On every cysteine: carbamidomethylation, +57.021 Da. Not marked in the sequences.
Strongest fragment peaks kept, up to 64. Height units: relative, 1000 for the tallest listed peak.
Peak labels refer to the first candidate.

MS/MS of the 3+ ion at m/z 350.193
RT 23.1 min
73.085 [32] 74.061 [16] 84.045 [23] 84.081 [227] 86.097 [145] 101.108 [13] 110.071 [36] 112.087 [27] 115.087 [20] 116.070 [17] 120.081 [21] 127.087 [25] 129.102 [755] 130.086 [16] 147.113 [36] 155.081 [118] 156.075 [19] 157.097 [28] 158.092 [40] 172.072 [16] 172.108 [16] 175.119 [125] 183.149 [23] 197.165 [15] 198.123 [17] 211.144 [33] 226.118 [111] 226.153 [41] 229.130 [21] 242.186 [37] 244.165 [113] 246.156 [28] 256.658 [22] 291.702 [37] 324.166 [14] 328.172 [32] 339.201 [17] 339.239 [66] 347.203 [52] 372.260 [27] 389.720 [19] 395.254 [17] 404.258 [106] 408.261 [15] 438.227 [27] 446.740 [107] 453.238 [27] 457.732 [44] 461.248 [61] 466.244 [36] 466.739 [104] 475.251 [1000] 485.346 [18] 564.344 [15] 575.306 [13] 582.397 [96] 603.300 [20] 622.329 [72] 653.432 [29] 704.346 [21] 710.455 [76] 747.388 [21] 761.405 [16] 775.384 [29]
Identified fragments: 74.061 [imm. T] | 84.045 [imm. Q-17] | 112.087 [imm. R-17] | 120.081 [imm. F] | 129.102 [a2] | 157.097 [b2] | 158.092 [y1-17] | 172.072 [internal GN] | 175.119 [y1] | 229.130 [y2-17] | 246.156 [y2] | 328.172 [internal GNR] | 347.203 [y3] | 389.720 [y6^2+] | 438.227 [y7-17^2+] | 446.740 [y7^2+] | 466.244 [y8-18^2+] | 466.739 [y8-17^2+] | 475.251 [y8^2+] | 622.329 [y5] | 761.405 [y6-17]
What it could be:
1) VGNRFQTAR - 0.99
PTMs: none | Elemental formula: C44H73N17O13 | Calculated monoisotopic mass: 1047.5574 Da | Intensity explained: 57% | Bonds covered: 7 of 8 | Source protein: Glyoxalase domain-containing protein 4 (GLOD4, Q9HC38) | Protein positions: 13-21
Looks chimeric with: LKPGAPLKPK (3+, m/z 350.23): 147.113 [y1] | 242.186 [b2] | 244.165 [y2] | 339.239 [b3] | 372.260 [y3] | 485.346 [y4] | 582.397 [y5] | 653.432 [y6] | 710.455 [y7]

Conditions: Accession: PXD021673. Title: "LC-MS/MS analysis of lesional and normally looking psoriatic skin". In terms of species, the sample is from Homo sapiens. Experimental condition: material: healthy skin; clinical group: healthy volunteer. enzyme=trypsin. Spectra were acquired by HCD fragmentation; the instrument was Q Exactive.